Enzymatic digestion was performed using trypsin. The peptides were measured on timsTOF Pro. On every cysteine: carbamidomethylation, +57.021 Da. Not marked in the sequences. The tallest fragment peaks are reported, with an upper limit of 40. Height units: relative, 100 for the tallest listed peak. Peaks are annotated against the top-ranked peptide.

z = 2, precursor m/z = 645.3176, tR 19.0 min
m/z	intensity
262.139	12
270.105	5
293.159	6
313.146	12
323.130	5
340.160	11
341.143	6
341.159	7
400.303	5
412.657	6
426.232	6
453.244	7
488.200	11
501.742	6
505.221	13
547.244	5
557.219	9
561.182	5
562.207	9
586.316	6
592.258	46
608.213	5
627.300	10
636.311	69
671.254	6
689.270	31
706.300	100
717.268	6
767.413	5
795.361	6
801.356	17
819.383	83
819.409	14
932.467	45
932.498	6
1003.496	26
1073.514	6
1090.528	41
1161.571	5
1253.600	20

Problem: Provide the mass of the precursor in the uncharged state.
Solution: Subtract 1.00728 from the m/z and multiply the result by 2: 1288.621 Da.

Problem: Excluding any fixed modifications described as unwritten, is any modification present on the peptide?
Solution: No modifications to list.

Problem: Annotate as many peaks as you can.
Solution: 706.300: y6, 819.383: y7, 636.311: precursor-H2O++, 592.258: y5, 932.467: y8, 1090.528: y10, 689.270: y6-NH3, 1003.496: y9, 505.221: y4, 262.139: y2, 340.160: b4-H2O, 488.200: y4-NH3, 453.244: b5-H2O, 341.143: b4-NH3, 1073.514: y10-NH3, 270.105: b3-NH3, 1161.571: y11, 767.413: b8-H2O

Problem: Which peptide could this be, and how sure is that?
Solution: QASALLNSQDDK (confident)

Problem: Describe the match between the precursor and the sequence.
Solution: Calculated m/z 645.3202 implies an error of -4.1 ppm.